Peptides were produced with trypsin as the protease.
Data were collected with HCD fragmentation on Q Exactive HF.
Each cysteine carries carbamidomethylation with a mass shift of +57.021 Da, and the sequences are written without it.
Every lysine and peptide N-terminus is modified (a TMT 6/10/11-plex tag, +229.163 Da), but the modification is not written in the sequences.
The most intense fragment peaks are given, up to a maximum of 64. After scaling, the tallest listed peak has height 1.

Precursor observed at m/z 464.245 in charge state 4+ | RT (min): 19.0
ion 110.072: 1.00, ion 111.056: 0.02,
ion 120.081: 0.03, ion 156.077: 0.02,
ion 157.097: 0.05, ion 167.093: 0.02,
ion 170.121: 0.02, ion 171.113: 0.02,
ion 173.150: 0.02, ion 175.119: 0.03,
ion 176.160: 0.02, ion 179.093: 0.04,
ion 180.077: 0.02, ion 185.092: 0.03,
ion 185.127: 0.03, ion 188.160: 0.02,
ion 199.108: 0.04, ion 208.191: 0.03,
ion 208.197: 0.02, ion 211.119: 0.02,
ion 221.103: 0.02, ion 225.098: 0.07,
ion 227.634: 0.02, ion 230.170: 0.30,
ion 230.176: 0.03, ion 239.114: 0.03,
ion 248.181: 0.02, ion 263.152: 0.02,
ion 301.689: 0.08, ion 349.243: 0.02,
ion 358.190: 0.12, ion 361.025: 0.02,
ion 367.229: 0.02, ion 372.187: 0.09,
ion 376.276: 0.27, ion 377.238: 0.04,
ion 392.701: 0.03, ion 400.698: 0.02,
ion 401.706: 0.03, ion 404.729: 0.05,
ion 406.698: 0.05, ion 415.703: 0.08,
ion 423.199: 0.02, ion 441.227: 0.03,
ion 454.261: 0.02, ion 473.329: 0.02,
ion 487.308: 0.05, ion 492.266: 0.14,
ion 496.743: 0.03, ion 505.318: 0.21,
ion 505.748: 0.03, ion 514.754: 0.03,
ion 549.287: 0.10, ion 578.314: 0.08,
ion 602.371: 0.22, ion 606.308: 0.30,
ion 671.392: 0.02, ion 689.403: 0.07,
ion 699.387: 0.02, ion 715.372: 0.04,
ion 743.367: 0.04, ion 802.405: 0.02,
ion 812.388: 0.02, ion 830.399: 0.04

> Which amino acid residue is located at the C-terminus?
K (lysine).

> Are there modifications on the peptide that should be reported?
Yes, the peptide bears deamidation on N2.

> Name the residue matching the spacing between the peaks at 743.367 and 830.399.
Gap 87.032: serine (S), residue mass 87.032.

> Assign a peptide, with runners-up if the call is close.
FN[Deamidated]GGHSPTHSPEK [firm]

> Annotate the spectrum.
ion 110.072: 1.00 immonium H, ion 111.056: 0.02 unassigned,
ion 120.081: 0.03 immonium F, ion 156.077: 0.02 unassigned,
ion 157.097: 0.05 int(SP-CO), ion 167.093: 0.02 unassigned,
ion 170.121: 0.02 unassigned, ion 171.113: 0.02 int(PT-CO),
ion 173.150: 0.02 unassigned, ion 175.119: 0.03 unassigned,
ion 176.160: 0.02 unassigned, ion 179.093: 0.04 unassigned,
ion 180.077: 0.02 unassigned, ion 185.092: 0.03 int(SP),
ion 185.127: 0.03 unassigned, ion 188.160: 0.02 unassigned,
ion 199.108: 0.04 int(PT), ion 208.191: 0.03 unassigned,
ion 208.197: 0.02 unassigned, ion 211.119: 0.02 int(TH-CO),
ion 221.103: 0.02 int(TH-H2O), ion 225.098: 0.07 int(HS),
ion 227.634: 0.02 unassigned, ion 230.170: 0.30 tag ion,
ion 230.176: 0.03 unassigned, ion 239.114: 0.03 int(TH),
ion 248.181: 0.02 unassigned, ion 263.152: 0.02 unassigned,
ion 301.689: 0.08 y3 2+, ion 349.243: 0.02 a1,
ion 358.190: 0.12 unassigned, ion 361.025: 0.02 unassigned,
ion 367.229: 0.02 unassigned, ion 372.187: 0.09 b5 2+,
ion 376.276: 0.27 y1, ion 377.238: 0.04 b1,
ion 392.701: 0.03 unassigned, ion 400.698: 0.02 unassigned,
ion 401.706: 0.03 unassigned, ion 404.729: 0.05 y5-H2O 2+,
ion 406.698: 0.05 b6-H2O 2+, ion 415.703: 0.08 b6 2+,
ion 423.199: 0.02 int(HSPT), ion 441.227: 0.03 unassigned,
ion 454.261: 0.02 unassigned, ion 473.329: 0.02 unassigned,
ion 487.308: 0.05 y2-H2O, ion 492.266: 0.14 b2,
ion 496.743: 0.03 unassigned, ion 505.318: 0.21 y2,
ion 505.748: 0.03 b8-H2O 2+, ion 514.754: 0.03 b8 2+,
ion 549.287: 0.10 b3, ion 578.314: 0.08 a4,
ion 602.371: 0.22 y3, ion 606.308: 0.30 b4,
ion 671.392: 0.02 y4-H2O, ion 689.403: 0.07 y4,
ion 699.387: 0.02 unassigned, ion 715.372: 0.04 a5,
ion 743.367: 0.04 b5, ion 802.405: 0.02 a6,
ion 812.388: 0.02 b6-H2O, ion 830.399: 0.04 b6

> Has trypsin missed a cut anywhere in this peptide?
Missed cleavages: none.

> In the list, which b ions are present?
b1, b2, b3, b4, b5, b6 and b8.